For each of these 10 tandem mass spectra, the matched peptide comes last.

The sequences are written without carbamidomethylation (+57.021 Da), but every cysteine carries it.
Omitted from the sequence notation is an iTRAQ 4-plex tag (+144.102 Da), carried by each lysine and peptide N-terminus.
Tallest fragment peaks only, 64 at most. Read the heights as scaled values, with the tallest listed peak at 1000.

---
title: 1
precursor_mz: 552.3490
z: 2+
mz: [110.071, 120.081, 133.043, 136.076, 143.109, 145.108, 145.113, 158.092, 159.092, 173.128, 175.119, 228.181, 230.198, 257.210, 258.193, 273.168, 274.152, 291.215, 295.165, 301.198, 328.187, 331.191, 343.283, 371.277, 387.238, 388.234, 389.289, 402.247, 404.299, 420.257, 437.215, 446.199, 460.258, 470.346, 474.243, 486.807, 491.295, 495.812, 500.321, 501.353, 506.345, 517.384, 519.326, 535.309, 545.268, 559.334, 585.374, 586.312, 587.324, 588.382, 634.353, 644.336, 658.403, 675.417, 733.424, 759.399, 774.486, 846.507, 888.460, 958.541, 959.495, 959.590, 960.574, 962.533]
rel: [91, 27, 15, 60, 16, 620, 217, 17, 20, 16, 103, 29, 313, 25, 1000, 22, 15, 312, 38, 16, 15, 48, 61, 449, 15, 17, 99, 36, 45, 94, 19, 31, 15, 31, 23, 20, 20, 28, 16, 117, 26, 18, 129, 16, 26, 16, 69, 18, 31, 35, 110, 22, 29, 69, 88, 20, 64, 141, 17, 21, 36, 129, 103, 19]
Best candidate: ILVDVEK (prob. 98%)
Explained peaks:
145.108 → intact tag
230.198 → a1
258.193 → b1
291.215 → y1
328.187 → LVD internal
343.283 → a2
371.277 → b2
402.247 → y2-H2O
420.257 → y2
470.346 → b3
519.326 → y3
585.374 → b4
634.353 → y4
733.424 → y5
846.507 → y6

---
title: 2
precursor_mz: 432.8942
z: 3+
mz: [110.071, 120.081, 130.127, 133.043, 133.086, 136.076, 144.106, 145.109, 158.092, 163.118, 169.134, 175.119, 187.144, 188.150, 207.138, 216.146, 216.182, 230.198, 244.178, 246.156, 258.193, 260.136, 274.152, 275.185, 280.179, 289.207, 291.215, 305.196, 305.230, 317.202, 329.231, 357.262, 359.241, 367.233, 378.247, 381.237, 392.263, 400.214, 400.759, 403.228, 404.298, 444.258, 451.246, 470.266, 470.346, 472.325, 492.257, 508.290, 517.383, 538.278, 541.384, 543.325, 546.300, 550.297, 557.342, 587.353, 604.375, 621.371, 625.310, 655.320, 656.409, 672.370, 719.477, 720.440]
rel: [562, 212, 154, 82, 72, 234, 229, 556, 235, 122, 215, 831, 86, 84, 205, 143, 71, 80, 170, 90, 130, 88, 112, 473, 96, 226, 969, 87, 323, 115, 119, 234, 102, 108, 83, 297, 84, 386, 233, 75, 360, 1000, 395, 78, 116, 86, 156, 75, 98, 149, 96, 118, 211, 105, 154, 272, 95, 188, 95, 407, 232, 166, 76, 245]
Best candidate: ALDLDSSCK (prob. 99%)
Explained peaks:
133.043 → imm C(cam)
145.109 → intact tag
188.150 → a1
216.146 → b1
291.215 → y1
329.231 → b2
444.258 → b3
451.246 → y2
538.278 → y3
557.342 → b4
625.310 → y4
672.370 → b5

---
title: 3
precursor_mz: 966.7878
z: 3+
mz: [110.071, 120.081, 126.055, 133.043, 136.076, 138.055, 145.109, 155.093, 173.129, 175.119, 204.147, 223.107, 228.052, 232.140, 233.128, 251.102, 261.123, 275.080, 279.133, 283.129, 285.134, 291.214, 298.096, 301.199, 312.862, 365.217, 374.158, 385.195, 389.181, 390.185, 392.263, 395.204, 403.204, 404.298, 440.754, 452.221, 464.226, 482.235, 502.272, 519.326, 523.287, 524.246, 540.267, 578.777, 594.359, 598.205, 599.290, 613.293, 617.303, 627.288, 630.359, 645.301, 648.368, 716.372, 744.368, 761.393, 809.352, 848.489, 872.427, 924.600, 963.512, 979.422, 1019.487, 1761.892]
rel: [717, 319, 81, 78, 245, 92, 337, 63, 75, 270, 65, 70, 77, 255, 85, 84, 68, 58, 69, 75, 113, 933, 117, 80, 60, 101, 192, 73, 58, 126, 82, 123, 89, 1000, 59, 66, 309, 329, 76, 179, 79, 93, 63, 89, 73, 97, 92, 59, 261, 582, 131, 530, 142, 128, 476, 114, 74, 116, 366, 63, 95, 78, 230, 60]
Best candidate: SYSYVQFHCNADGYVDSIEDIK (prob. 99%)
Explained peaks:
110.071 → imm H
120.081 → imm F
133.043 → imm C(cam)
136.076 → imm Y
145.109 → intact tag
204.147 → a1
223.107 → YS-CO internal
232.140 → b1
251.102 → YS internal
275.080 → CN internal
285.134 → FH internal
291.214 → y1
298.096 → HC internal
395.204 → b2
404.298 → y2
464.226 → b3-H2O
482.235 → b3
519.326 → y3
578.777 → b8^2
617.303 → a4
627.288 → b4-H2O
630.359 → y4-H2O
645.301 → b4
648.368 → y4
716.372 → a5
744.368 → b5
848.489 → y6
872.427 → b6
963.512 → y7
1019.487 → b7

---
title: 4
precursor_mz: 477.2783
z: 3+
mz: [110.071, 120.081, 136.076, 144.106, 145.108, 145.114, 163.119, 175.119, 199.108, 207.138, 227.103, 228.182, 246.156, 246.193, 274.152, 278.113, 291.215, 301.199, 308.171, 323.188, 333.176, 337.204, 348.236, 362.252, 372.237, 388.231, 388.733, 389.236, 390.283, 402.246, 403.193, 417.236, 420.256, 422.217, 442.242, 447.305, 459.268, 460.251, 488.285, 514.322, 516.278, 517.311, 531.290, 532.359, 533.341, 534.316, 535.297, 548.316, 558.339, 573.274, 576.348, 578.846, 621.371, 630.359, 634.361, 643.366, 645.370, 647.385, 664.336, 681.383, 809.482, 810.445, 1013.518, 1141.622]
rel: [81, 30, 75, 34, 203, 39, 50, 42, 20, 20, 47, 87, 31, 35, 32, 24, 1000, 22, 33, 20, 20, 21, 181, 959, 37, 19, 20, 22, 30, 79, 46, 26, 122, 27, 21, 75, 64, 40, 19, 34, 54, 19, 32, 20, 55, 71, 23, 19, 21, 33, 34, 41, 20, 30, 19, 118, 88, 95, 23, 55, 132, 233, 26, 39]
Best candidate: EELLRPQEK (prob. 99%)
Explained peaks:
145.108 → intact tag
246.156 → a1
274.152 → b1
291.215 → y1
323.188 → y4^2
402.246 → y2-H2O
403.193 → b2
420.256 → y2
488.285 → a3
514.322 → y7^2
516.278 → b3
531.290 → y3-NH3
548.316 → y3
578.846 → y8^2
645.370 → y4

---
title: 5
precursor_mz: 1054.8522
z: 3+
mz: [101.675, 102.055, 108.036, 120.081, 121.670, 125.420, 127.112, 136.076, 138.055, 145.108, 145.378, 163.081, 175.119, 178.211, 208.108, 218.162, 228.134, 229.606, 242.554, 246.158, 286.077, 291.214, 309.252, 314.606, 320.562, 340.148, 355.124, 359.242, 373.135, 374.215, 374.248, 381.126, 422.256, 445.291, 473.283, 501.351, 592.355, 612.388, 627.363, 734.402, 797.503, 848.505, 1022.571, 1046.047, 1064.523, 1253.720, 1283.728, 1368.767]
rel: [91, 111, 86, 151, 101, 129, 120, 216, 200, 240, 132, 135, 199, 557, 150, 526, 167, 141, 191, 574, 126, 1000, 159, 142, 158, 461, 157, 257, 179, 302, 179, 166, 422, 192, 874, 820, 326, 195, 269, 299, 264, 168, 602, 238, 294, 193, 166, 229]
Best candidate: TLNFNEEGDAEEAMVDNWRPAQPLK (prob. 90%)
Explained peaks:
102.055 → imm E
120.081 → imm F
145.108 → intact tag
218.162 → a1
228.134 → LN internal
246.158 → b1
291.214 → y1
355.124 → NEE-H2O internal
359.242 → b2
373.135 → NEE internal
445.291 → a3
473.283 → b3
501.351 → y3
612.388 → y4-NH3
627.363 → y9^2
734.402 → b5
797.503 → y6
1253.720 → y9
1368.767 → y10

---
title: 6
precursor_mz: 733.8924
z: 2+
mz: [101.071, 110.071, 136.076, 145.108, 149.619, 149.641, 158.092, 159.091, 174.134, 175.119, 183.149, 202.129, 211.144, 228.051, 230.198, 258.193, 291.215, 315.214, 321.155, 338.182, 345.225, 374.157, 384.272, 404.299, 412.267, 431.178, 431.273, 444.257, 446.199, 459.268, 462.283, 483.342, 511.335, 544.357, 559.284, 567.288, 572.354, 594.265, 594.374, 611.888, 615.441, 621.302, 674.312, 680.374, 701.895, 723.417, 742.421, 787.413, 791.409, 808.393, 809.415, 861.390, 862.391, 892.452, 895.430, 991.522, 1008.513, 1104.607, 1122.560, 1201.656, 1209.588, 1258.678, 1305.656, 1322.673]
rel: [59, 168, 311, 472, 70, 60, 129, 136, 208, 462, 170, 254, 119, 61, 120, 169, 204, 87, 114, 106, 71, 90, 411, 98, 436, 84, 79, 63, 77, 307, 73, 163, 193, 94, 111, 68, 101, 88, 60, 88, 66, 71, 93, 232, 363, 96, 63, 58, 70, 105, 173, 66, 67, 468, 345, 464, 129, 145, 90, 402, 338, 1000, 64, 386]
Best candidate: LSNISTIMNSSR (prob. 99%)
Explained peaks:
145.108 → intact tag
158.092 → y1-NH3
175.119 → y1
230.198 → a1
258.193 → b1
345.225 → b2
431.273 → a3
446.199 → y4-NH3
459.268 → b3
544.357 → a4
572.354 → b4
594.265 → y5
742.421 → b6-H2O
808.393 → y7
895.430 → y8
1008.513 → y9
1122.560 → y10
1209.588 → y11

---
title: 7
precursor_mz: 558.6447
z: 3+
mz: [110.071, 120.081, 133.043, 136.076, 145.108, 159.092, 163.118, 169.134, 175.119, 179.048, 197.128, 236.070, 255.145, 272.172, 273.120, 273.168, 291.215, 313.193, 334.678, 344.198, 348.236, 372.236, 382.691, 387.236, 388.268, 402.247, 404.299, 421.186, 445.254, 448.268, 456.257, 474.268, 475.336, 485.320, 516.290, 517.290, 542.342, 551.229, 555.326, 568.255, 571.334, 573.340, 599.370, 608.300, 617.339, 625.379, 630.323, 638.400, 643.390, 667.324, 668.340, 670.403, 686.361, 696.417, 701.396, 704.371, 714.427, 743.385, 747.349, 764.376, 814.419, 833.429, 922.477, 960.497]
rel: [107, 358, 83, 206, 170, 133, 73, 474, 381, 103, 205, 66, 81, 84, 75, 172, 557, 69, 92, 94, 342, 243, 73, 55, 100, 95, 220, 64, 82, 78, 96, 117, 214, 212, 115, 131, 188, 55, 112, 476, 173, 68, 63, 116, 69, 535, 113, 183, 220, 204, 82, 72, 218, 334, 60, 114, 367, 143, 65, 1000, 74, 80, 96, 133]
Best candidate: QVLGTAPVPVFMDR (prob. 99%)
Explained peaks:
120.081 → imm F
145.108 → intact tag
169.134 → PV-CO internal
175.119 → y1
197.128 → PV internal
273.120 → y2-NH3
273.168 → b1
344.198 → PVF internal
372.236 → b2
382.691 → y6^2
421.186 → y3
485.320 → b3
542.342 → b4
551.229 → y4-NH3
568.255 → y4
625.379 → b5-H2O
643.390 → b5
667.324 → y5
696.417 → b6-H2O
714.427 → b6
747.349 → y6-NH3
764.376 → y6
960.497 → y8

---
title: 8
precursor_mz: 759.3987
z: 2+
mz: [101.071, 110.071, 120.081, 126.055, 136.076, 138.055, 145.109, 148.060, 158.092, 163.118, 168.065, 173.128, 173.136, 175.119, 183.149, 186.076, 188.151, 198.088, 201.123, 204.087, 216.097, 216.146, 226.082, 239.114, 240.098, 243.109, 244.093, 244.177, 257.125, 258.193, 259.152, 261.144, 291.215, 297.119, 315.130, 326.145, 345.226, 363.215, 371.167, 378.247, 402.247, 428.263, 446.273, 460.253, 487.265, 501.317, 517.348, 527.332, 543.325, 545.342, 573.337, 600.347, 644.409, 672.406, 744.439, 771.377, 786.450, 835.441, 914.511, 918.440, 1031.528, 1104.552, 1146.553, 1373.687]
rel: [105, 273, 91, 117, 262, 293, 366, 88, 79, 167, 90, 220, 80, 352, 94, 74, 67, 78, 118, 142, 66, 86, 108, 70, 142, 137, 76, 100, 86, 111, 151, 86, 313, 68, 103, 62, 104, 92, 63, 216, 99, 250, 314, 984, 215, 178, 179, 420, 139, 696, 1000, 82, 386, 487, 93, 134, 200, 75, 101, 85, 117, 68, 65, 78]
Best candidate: NIDLFPQNQER (prob. 90%)
Explained peaks:
101.071 → imm Q
120.081 → imm F
145.109 → intact tag
158.092 → y1-NH3
175.119 → y1
259.152 → b1
487.265 → b3
600.347 → b4
771.377 → y6
918.440 → y7
1031.528 → y8
1146.553 → y9

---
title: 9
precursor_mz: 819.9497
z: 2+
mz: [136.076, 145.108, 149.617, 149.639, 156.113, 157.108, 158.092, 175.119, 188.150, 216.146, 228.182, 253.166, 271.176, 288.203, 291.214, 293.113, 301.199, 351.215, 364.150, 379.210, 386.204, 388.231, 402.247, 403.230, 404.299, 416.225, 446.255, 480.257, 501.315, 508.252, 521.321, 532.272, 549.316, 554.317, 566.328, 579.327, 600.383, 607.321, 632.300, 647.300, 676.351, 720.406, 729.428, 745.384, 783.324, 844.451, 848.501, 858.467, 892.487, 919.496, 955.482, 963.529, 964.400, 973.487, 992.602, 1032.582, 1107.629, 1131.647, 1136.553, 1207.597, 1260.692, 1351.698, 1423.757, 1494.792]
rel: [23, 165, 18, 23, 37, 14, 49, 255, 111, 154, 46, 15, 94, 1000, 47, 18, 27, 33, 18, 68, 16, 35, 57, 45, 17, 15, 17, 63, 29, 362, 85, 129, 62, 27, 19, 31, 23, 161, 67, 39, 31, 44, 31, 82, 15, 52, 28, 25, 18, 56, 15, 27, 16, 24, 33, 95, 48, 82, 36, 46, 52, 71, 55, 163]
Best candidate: AYEVLKDEDLR (prob. 99%)
Explained peaks:
136.076 → imm Y
145.108 → intact tag
157.108 → y1-H2O
158.092 → y1-NH3
175.119 → y1
188.150 → a1
216.146 → b1
271.176 → y2-NH3
288.203 → y2
293.113 → YE internal
351.215 → a2
379.210 → b2
386.204 → y3-NH3
388.231 → KD internal
403.230 → y3
480.257 → a3
501.315 → LKD internal
508.252 → b3
532.272 → y4
554.317 → b7^2
566.328 → y8^2
579.327 → a4
600.383 → VLKD internal
607.321 → b4
632.300 → KDED internal
647.300 → y5
676.351 → b9^2
720.406 → b5
919.496 → y6
992.602 → b6
1032.582 → y7
1107.629 → b7
1131.647 → y8
1260.692 → y9
1351.698 → b9
1423.757 → y10

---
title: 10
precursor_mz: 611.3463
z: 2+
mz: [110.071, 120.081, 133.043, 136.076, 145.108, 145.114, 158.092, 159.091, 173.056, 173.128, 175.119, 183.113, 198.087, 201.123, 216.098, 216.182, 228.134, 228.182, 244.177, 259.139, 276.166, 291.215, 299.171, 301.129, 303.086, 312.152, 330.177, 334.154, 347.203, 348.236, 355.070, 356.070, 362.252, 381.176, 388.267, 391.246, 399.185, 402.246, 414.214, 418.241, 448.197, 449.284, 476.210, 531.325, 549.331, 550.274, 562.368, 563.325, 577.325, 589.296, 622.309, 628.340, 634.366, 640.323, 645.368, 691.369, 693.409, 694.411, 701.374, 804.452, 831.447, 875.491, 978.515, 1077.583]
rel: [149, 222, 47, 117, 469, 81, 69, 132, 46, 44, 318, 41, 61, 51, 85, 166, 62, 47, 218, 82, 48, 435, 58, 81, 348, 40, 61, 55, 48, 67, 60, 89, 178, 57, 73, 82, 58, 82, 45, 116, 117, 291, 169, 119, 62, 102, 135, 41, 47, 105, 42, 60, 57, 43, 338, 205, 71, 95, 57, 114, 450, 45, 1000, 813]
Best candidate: VFWNLAATR (prob. 99%)
Explained peaks:
120.081 → imm F
145.108 → intact tag
158.092 → y1-NH3
159.091 → imm W
175.119 → y1
216.182 → a1
228.134 → NL internal
244.177 → b1
259.139 → y2-NH3
276.166 → y2
299.171 → NLA internal
301.129 → WN internal
330.177 → y3-NH3
334.154 → FW internal
347.203 → y3
391.246 → b2
414.214 → WNL internal
418.241 → y4
448.197 → FWN internal
531.325 → y5
549.331 → a3
577.325 → b3
628.340 → y6-NH3
645.368 → y6
691.369 → b4
804.452 → b5
831.447 → y7
875.491 → b6
978.515 → y8

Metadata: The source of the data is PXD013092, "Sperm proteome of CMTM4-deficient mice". Origin (species): Mus musculus. The sample: material: sperm; itraq mix: Cmtm4 knockout and wild type. Protein cleavage by trypsin. The instrument in this experiment was Q Exactive.